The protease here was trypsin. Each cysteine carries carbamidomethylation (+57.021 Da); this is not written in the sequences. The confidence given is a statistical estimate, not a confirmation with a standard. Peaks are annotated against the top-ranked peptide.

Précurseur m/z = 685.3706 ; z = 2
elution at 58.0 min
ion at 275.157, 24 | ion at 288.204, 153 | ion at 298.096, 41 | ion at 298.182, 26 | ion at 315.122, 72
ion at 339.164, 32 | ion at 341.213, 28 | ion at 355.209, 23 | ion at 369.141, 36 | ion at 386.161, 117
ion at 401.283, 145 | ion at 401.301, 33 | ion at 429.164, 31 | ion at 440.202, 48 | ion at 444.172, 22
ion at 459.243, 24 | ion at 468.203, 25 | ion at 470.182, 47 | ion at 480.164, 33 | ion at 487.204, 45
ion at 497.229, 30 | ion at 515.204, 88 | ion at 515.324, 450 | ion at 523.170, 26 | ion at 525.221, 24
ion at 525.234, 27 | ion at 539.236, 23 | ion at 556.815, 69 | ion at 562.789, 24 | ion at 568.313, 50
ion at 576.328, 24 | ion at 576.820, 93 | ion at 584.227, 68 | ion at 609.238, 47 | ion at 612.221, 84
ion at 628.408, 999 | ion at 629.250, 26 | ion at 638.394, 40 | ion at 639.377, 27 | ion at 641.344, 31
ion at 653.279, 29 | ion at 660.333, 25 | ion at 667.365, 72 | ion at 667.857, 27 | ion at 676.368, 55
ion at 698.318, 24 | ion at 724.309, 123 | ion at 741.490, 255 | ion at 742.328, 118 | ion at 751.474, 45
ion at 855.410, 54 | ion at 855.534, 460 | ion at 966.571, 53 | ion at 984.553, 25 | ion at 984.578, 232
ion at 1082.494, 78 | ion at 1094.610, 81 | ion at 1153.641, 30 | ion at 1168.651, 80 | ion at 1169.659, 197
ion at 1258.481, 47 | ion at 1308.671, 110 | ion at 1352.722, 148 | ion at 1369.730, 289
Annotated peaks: 288.204 -> y2 +LR; 401.283 -> y3 +L; 515.324 -> y4 +N; 628.408 -> y5 +I; 855.534 -> y7 +QV; 984.578 -> y8 +E; 556.815 -> y9(2+) +Q; 1169.659 -> y10 +G; 386.161 -> b4; 515.204 -> b5 +E; 742.328 -> b7 +QV; 855.410 -> b8 +I; 966.571 -> y8-H2O; 1094.610 -> y9-H2O; 576.328 -> y10-H2O(2+); 576.820 -> y10-NH3(2+); 369.141 -> b4-NH3; 724.309 -> b7-H2O; 676.368 -> precursor-H2O(2+); 1369.730 -> precursor; 341.213 -> QVI internal
Peptide call: EAGQEQVINLLR
ID confidence: 70%
Competing matches: EAGQEQIVNLLR (5%)
Neutral mass: 1368.727 Da